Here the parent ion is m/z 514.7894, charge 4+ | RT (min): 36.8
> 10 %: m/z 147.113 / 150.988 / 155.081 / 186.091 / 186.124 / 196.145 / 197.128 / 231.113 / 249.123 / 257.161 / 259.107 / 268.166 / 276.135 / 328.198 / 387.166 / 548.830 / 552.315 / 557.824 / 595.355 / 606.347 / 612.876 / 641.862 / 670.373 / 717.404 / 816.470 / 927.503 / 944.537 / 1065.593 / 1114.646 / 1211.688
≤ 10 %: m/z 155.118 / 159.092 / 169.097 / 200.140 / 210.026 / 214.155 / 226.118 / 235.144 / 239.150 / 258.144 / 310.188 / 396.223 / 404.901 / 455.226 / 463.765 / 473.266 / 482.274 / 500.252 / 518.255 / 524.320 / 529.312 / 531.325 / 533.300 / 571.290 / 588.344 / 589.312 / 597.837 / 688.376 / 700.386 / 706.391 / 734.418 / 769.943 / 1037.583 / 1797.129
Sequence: EFQIAGKAPGLQVWRVEK
Estimated confidence: confident
Modified residues: none | Mass error: +0.9 ppm | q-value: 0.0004 | Stretches of unproven order: E1-I4, G6-K7, R15-E17
Peak assignments: 387.166 -> b3-H2O | 606.347 -> y10++ | 816.470 -> y6 | 717.404 -> y5 | 259.107 -> b2-H2O | 328.198 -> AGKA internal | 944.537 -> y7 | 186.124 -> GK internal | 1211.688 -> y10 | 249.123 -> a2 | 1114.646 -> y9 | 641.862 -> y11++ | 276.135 -> FQ internal | 257.161 -> y4-H2O++ | 155.081 -> PG internal | 147.113 -> y1 | 557.824 -> y9++ | 927.503 -> y7-NH3 | 268.166 -> PGL internal | 670.373 -> b13++ | 571.290 -> b5-H2O | 700.386 -> y5-NH3 | 463.765 -> y7-H2O++ | 734.418 -> y13++ | 396.223 -> PGLQ internal | 226.118 -> APG internal | 159.092 -> W immonium | 597.837 -> y10-NH3++ | 531.325 -> y4 | 529.312 -> y8++ | 769.943 -> y14++ | 500.252 -> b4-H2O | 169.097 -> AP internal | 200.140 -> KA internal | 518.255 -> b4 | 258.144 -> y2-H2O

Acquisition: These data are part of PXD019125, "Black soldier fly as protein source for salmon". Species sampled: Salmo salar. Conditions of this sample: material: skin mucus; time: 7 weeks of feeding. Digested with trypsin. Instrument = Q Exactive; fragmentation = HCD.